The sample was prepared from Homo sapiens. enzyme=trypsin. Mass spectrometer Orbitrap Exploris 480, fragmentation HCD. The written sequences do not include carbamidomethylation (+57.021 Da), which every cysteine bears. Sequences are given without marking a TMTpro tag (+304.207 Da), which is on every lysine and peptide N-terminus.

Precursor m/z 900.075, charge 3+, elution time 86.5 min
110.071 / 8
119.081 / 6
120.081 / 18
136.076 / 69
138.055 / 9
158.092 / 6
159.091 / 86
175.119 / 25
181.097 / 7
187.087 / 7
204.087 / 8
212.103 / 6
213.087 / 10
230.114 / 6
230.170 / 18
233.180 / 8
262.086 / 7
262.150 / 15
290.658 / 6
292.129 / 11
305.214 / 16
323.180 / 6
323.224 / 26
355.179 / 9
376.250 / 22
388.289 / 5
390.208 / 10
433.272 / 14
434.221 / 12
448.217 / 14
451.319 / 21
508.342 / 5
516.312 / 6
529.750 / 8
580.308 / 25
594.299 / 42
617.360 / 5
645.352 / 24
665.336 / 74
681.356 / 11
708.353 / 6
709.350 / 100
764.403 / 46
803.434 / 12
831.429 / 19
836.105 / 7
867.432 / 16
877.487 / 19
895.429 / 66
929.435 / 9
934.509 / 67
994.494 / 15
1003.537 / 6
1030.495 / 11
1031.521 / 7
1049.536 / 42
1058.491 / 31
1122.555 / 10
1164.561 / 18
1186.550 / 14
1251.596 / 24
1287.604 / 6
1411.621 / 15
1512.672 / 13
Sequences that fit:
1) AGM[Oxidation]EWYQTCSN[Deamidated]N[Deamidated]GLVAGFQSR, probability 99%
PTMs: oxidation on M3, deamidation on N11 and deamidation on N12
Calculated monoisotopic mass: 2697.2124 Da
Backbone bonds with an ion: 19 of 20
Source protein: Dermatopontin (DPT, Q07507)
Observed mass: 2697.203 Da
Annotated peaks: 175.119 -> y1 +R | 262.150 -> y2 +S | 390.208 -> y3 +Q | 594.299 -> y5 +GF | 665.336 -> y6 +A | 764.403 -> y7 +V | 877.487 -> y8 +L | 934.509 -> y9 +G | 1049.536 -> y10 +N[Deamidated] | 1164.561 -> y11 +N[Deamidated] | 1251.596 -> y12 +S | 1411.621 -> y13 +C | 1512.672 -> y14 +T | 376.250 -> b1 +A | 433.272 -> b2 +G | 580.308 -> b3 +M[Oxidation] | 709.350 -> b4 +E | 895.429 -> b5 +W | 1058.491 -> b6 +Y | 1186.550 -> b7 +Q | 1287.604 -> b8 +T | 158.092 -> y1-17 | 1031.521 -> y10-18 | 516.312 -> b3-64 | 645.352 -> b4-64 | 831.429 -> b5-64 | 994.494 -> b6-64 | 1122.555 -> b7-64 | 681.356 -> a4 | 867.432 -> a5 | 1030.495 -> a6 | 212.103 -> internal QT-18 | 230.114 -> internal QT | 262.086 -> internal TC | 292.129 -> internal YQ | 120.081 -> F immonium | 136.076 -> Y immonium | 159.091 -> W immonium | 305.214 -> whole tag